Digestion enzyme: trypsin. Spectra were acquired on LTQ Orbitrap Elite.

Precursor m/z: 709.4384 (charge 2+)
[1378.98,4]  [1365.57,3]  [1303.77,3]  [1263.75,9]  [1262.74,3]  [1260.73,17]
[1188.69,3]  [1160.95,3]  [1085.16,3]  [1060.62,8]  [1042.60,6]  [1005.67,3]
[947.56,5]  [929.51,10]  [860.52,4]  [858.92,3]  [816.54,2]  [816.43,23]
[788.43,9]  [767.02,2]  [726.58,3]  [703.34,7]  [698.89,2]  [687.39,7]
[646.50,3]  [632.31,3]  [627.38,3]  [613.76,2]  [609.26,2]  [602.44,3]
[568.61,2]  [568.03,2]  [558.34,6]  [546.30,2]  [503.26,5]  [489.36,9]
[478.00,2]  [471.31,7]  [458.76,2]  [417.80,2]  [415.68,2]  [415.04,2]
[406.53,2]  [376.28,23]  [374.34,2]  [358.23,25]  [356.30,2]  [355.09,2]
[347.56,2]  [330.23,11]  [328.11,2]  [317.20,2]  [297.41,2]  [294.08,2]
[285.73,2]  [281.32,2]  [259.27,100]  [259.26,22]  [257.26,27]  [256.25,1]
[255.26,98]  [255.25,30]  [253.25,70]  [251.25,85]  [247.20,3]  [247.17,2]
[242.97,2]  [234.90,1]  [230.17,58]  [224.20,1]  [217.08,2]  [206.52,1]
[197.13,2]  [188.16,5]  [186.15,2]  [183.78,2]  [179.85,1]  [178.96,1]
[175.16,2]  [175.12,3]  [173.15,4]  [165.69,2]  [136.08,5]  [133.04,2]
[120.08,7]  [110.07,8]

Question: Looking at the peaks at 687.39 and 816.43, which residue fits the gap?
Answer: The gap is 129.04, which matches glutamate (E), residue mass 129.04.

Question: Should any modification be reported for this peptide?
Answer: Yes; a TMT 6/10/11-plex tag on the N-terminus and a TMT 6/10/11-plex tag on K8.

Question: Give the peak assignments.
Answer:
230.17	whole tag
330.23	a1
358.23	b1
376.28	y1
471.31	b2
489.36	y2
558.34	b3
602.44	y3
687.39	b4
788.43	a5
816.43	b5
860.52	y5
929.51	b6
947.56	y6
1042.60	b7

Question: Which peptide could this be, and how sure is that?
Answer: (+229.16)-QLSEELLK(+229.16) (prob. 98%)

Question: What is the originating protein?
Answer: Caspase 3/7-2 (F2XEX0), residues 254 to 261; number of other genes with the same peptide: 1.

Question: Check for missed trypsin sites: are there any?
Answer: Zero.

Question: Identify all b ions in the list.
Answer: b1, b2, b3, b4, b5, b6 and b7.